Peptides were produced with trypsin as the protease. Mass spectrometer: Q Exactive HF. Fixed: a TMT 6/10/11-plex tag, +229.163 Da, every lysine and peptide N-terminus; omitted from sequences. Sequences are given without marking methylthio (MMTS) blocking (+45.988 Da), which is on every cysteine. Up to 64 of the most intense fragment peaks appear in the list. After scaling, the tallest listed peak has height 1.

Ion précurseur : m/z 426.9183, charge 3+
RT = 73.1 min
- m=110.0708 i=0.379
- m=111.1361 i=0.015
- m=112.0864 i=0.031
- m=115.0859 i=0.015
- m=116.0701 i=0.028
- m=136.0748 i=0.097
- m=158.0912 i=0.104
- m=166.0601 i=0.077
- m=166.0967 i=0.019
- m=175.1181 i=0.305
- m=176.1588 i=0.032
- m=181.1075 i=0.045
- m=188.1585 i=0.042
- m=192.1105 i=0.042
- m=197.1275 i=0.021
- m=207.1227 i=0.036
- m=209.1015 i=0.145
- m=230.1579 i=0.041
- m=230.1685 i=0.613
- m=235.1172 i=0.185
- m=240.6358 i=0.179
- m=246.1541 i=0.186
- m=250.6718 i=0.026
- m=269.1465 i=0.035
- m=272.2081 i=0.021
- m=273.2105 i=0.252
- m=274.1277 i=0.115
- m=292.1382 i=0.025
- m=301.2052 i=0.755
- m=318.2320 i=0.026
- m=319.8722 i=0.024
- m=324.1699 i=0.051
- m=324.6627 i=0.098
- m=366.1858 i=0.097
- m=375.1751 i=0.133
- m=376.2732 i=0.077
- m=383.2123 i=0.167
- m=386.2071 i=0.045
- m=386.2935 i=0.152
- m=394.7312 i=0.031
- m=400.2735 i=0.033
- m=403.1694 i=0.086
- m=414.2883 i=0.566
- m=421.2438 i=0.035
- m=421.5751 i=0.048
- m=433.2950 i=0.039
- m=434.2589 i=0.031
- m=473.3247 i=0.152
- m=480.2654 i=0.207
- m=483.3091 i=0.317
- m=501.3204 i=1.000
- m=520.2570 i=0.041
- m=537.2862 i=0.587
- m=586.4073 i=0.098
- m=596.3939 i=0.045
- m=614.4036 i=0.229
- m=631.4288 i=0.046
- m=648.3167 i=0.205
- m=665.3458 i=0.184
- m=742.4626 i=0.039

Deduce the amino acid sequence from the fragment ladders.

The neutral mass is 1277.733 Da for the 3+ precursor at m/z 426.9183.

Reading the y ions from the C-terminus, with water plus a proton (19.018) as the start:
y1 175.1181: +156.1003 = R
y2 246.1541: +71.0360 = A
y3 383.2123: +137.0582 = H
y4 480.2654: +97.0531 = P
y5 537.2862: +57.0208 = G
y6 665.3458: +128.0596 = Q
Last y ion to MH+: 613.39 = residues not identified by this step

b series, read from the N-terminus, starting from a proton (1.007):
b1 301.2052: +300.1979 = A with the terminal +229.16
b2 414.2883: +113.0831 = L/I
b3 501.3204: +87.0321 = S
b4 614.4036: +113.0832 = L/I
b5 742.4626: +128.0590 = Q

With a calculated mass of 1277.741 Da, AISLQGPHAR is the matched peptide. The mass differences alone cannot distinguish L from I.

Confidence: 99%
Explained peaks:
* 110.0708 = immonium H
* 112.0864 = immonium R-NH3
* 158.0912 = y1-NH3
* 175.1181 = y1
* 181.1075 = int. HA-CO
* 192.1105 = y3^2
* 207.1227 = int. PH-CO
* 209.1015 = int. HA
* 230.1685 = tag ion
* 235.1172 = int. PH
* 240.6358 = y4^2
* 246.1541 = y2
* 269.1465 = y5^2
* 273.2105 = a1
* 292.1382 = int. GPH
* 301.2052 = b1
* 324.6627 = y6-NH3^2
* 366.1858 = y3-NH3
* 383.2123 = y3
* 386.2935 = a2
* 414.2883 = b2
* 421.2438 = precursor-NH3^3
* 421.5751 = precursor-NH3^3 iso1
* 473.3247 = a3
* 480.2654 = y4
* 483.3091 = b3-H2O
* 501.3204 = b3
* 520.2570 = y5-NH3
* 537.2862 = y5
* 586.4073 = a4
* 596.3939 = b4-H2O
* 614.4036 = b4
* 648.3167 = y6-NH3
* 665.3458 = y6
* 742.4626 = b5